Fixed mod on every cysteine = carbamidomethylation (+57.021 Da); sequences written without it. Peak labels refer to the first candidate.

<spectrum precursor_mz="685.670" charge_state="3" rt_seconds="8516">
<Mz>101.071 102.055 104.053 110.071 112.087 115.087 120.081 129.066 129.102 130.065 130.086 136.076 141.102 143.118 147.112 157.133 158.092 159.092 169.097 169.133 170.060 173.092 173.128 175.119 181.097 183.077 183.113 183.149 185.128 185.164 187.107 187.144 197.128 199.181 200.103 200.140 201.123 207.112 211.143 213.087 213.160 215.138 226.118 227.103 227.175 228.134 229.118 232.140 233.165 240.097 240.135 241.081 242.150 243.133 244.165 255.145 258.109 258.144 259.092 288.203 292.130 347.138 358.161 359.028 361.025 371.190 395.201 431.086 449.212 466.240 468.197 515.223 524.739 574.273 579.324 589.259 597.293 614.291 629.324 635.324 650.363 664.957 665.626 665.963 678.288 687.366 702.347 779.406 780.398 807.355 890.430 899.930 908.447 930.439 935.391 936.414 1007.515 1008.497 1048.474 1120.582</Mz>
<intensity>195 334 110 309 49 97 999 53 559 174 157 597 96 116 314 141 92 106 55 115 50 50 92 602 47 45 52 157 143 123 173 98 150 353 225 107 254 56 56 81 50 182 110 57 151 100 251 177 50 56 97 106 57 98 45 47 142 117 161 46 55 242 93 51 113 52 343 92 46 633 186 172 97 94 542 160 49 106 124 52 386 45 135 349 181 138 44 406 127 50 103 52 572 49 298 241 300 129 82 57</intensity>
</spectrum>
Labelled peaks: 175.119 y1, 232.140 y2, 395.201 y3, 466.240 y4, 579.324 y5, 650.363 y6, 779.406 y7, 908.447 y8, 1007.515 y9, 200.103 b2, 347.138 b3, 515.223 b5, 678.288 b6, 935.391 b8, 1048.474 b9, 158.092 y1-NH3, 449.212 y4-NH3, 890.430 y8-H2O, 183.077 b2-NH3, 614.291 b6-CH4SO, 292.130 internal AYG, 358.161 internal VEE, 371.190 internal QEL, 589.259 internal PAYQE, 702.347 internal PAYQEL, 101.071 imm(Q), 102.055 imm(E), 104.053 imm(M), 112.087 imm(R-NH3), 136.076 imm(Y)
Possible sequences: {"AQM(ox)PAYQELVEEAIAYGR": 0.99}
PTMs: oxidation on M3
Elemental formula: C90H139N23O30S
Monoisotopic mass: 2053.9779 Da
Share of listed intensity explained: 43%
Backbone bonds with an ion: 14 of 17
Protein: Transaldolase (TALDO1, P37837)
Protein positions: 53-70
Species: Homo sapiens
Precursor neutral mass: 2053.988 Da

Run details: Taxon: Homo sapiens. Sample conditions: strain: primary erythroid progenitor (CFU-E) cells; material: whole cell lysate; clinical group: healthy donor; treatment: unstimulated, growth factor deprived; method: label-free LC-MS/MS, Q Exactive. The fragmentation method was HCD.